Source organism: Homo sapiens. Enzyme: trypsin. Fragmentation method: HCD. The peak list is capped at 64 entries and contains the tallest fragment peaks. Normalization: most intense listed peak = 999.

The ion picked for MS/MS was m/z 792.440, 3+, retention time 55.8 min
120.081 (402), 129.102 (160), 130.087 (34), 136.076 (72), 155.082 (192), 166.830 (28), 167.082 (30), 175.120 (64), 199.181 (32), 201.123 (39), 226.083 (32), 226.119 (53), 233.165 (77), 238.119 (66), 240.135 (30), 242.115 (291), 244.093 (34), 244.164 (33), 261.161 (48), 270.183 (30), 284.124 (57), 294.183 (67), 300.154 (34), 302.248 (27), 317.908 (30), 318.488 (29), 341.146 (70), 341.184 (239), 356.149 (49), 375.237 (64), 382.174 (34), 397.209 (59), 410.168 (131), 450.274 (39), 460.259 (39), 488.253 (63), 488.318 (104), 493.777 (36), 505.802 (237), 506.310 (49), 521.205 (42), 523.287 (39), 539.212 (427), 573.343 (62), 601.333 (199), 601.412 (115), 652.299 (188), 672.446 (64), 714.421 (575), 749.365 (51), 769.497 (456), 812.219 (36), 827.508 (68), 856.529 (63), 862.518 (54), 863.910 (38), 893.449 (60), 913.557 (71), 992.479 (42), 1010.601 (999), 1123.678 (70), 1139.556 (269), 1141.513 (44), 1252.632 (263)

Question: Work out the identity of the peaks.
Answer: 175.120 (y1); 375.237 (y3); 488.318 (y4); 601.412 (y5); 672.446 (y6); 769.497 (y7); 856.529 (y8); 913.557 (y9); 1010.601 (y10); 505.802 (y10++); 1123.678 (y11); 862.518 (y16++); 410.168 (b5); 539.212 (b6); 652.299 (b7); 992.479 (b10); 1139.556 (b11); 1252.632 (b12); 521.205 (b6-H2O); 382.174 (a5); 155.082 (int. GP); 201.123 (int. IS); 233.165 (int. FI-CO); 242.115 (int. SGP); 261.161 (int. FI); 284.124 (int. PGE); 300.154 (int. GEL); 341.146 (int. GPGE); 341.184 (int. PDK); 397.209 (int. PGEL); 488.253 (int. PDKF); 523.287 (int. PGSPAI); 714.421 (int. PDKFII); 120.081 (F immonium)

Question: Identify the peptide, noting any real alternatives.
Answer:
  [Gln->pyro-Glu]-QSGPGELPDKFIIPGSPAIISIR - confident, 99%

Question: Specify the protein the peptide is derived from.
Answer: Protocadherin alpha-C1 (PCDHAC1, Q9H158), residues 891 to 913 (other genes whose proteins hold it: 14).

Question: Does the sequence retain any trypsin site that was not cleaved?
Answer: The sequence shows 1: after K10.